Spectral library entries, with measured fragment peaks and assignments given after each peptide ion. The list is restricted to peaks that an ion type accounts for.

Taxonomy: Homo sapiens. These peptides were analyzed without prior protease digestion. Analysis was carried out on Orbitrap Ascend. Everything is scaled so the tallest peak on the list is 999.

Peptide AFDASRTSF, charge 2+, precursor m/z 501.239
<peaks>
120.081 353 (immonium F)
166.086 36 (y1)
191.118 354 (a2)
219.113 38 (b2)
235.108 47 (y2-H2O)
253.118 102 (y2)
263.103 40 (int. FD)
334.140 59 (b3)
430.204 14 (int. DASR)
510.270 19 (y4)
597.299 138 (y5)
648.311 12 (b6)
650.327 14 (y6-H2O)
668.336 304 (y6)
749.356 13 (b7)
765.354 44 (y7-H2O)
783.363 999 (y7)
808.393 15 (a8)
836.391 33 (b8)
930.428 59 (y8)
</peaks>
Probability correct: 0.99

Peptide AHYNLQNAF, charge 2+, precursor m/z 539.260
<peaks>
110.072 150 (immonium H)
120.081 990 (immonium F)
136.076 270 (immonium Y)
158.093 129 (int. NA-CO)
166.087 770 (y1)
181.109 53 (a2)
186.088 76 (int. NA)
200.140 332 (int. NL-CO)
209.104 393 (b2)
228.134 65 (int. NL)
237.124 333 (y2)
242.150 69 (int. LQ)
243.109 67 (int. QN)
278.114 56 (int. YN)
333.157 70 (y3-H2O)
334.142 44 (y3-NH3)
351.167 53 (y3)
355.669 56 (b6-NH3++)
372.168 130 (b3)
486.210 486 (b4)
571.299 136 (a5)
582.268 85 (b5-NH3)
599.294 834 (b5)
699.358 101 (a6)
710.332 102 (b6-NH3)
727.353 999 (b6)
824.370 525 (b7-NH3)
841.395 980 (b7)
895.410 140 (b8-NH3)
912.434 979 (b8)
</peaks>
Probability correct: 0.99